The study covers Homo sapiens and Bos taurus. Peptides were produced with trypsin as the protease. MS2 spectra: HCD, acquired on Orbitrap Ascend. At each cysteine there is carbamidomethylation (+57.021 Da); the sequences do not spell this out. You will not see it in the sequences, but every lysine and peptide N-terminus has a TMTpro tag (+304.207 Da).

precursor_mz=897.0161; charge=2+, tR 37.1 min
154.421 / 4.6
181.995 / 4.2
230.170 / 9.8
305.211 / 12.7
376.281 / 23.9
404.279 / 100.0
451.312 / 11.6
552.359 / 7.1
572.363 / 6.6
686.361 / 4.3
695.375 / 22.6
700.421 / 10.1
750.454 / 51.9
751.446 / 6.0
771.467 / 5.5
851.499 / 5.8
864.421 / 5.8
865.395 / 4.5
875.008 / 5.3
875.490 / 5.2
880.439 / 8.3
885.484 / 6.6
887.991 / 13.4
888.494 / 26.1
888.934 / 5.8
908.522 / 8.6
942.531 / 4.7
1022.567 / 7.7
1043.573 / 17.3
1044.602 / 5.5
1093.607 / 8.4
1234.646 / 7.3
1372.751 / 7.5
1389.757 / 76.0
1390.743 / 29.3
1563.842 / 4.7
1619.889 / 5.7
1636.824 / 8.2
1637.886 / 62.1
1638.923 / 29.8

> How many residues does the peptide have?
It has 12 residues.

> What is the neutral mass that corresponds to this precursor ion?
The expression (m/z − 1.00728) × 2 evaluates to 1792.018 Da.

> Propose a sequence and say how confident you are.
VPAQANGTPTTK
Estimated probability: 0.99

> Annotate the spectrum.
ion	m/z
cleaved tag	305.211
a1	376.281
b1	404.279
y1	451.312
y2	552.359
b3	572.363
y11-H2O^2	686.361
y11^2	695.375
b4	700.421
y4	750.454
b5	771.467
y5	851.499
b6	885.484
prec-H2O^2	887.991
prec-NH3^2	888.494
y6	908.522
b7	942.531
y7	1022.567
b8	1043.573
y8	1093.607
y11-NH3	1372.751
y11	1389.757

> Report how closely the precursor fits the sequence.
-9.1 ppm, based on a calculated m/z of 897.0243.